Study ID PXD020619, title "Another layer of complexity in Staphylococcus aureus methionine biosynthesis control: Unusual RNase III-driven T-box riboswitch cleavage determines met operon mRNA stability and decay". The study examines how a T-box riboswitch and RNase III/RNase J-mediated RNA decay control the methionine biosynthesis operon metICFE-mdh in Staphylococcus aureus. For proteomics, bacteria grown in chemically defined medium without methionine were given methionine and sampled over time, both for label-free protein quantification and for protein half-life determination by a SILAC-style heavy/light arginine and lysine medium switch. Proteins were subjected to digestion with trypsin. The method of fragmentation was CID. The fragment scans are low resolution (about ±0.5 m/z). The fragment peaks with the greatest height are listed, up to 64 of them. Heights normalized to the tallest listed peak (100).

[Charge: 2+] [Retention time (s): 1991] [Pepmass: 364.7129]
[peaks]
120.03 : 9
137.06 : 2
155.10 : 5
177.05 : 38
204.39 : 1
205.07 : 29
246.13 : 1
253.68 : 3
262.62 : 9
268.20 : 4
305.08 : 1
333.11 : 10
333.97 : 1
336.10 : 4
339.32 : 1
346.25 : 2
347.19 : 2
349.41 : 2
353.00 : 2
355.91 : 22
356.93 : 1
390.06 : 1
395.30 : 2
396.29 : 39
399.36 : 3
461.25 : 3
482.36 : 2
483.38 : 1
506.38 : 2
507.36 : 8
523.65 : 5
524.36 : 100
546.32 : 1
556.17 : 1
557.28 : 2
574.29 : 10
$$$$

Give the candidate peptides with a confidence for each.
GFQGAIK[Label:13C(6)15N(2)] - almost certain, 99%

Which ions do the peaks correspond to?
  120.03 immonium F
  155.10 y1
  177.05 a2
  205.07 b2
  262.62 y5^2
  268.20 y2
  333.11 b3
  336.10 y6^2
  355.91 precursor-H2O^2
  396.29 y4
  461.25 b5
  507.36 y5-NH3
  524.36 y5
  557.28 b6-NH3
  574.29 b6

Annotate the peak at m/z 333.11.
m/z 333.11, ion b3, the first 3 residues (GFQ), charge 1+.

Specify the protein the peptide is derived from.
Large ribosomal subunit protein uL3 (rplC, A6QJ92), residues 126 to 132.

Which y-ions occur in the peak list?
y1, y2, y4, y5 and y6.

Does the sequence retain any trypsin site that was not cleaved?
Zero missed sites.